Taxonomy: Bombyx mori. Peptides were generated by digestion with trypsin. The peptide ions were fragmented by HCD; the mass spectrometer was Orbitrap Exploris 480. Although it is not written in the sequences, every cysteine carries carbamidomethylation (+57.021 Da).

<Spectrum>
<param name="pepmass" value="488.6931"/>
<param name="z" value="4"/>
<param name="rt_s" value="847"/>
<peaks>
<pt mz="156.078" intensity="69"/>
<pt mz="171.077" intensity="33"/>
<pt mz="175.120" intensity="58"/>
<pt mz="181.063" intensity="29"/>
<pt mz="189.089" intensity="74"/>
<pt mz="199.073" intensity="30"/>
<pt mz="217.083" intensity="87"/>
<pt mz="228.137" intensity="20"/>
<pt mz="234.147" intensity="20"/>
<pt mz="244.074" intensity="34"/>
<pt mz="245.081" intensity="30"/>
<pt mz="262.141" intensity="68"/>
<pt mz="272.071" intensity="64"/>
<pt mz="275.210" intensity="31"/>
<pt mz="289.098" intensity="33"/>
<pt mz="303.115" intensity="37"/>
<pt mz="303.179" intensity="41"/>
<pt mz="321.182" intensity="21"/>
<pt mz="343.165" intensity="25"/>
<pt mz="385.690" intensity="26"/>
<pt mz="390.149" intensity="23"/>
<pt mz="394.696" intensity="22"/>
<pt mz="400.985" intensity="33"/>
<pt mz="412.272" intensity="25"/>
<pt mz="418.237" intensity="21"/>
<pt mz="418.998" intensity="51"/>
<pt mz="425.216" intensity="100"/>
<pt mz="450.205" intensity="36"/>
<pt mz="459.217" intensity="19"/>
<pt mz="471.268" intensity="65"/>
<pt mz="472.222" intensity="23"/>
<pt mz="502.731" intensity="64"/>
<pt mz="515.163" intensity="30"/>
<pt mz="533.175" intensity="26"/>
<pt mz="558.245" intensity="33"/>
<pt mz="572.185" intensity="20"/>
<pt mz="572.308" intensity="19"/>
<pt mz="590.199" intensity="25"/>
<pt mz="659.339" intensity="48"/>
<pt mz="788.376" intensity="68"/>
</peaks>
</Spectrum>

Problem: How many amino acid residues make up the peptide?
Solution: Residues: 16.

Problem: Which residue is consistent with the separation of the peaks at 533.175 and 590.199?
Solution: The match is glycine (G): gap 57.024, residue mass 57.021.

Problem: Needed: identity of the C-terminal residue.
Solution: The residue is lysine (K).

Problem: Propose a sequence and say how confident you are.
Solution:
- QCEDGNDESEESCHKK: 99%

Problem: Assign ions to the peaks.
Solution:
788.38 y6
502.73 y8^2
272.07 b2-NH3
659.34 y5
450.21 y7-H2O^2
289.10 b2
558.25 y9-H2O^2
275.21 y2
515.16 b4-H2O
533.18 b4
385.69 y6-H2O^2
590.20 b5
412.27 y3
390.15 a3
394.70 y6^2
572.19 b5-H2O
459.22 y7^2
572.31 y4

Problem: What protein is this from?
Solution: Serine protease nudel (692672, A0A8R2C6P3), residues 1762 to 1777; number of other genes with the same peptide: 1.

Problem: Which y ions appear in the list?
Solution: y2, y3, y4, y5, y6, y7 and y8.

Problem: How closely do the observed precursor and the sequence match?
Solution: Computed m/z 488.6903, giving +5.8 ppm error.

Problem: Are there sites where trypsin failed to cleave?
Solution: The sequence shows 1: after K15.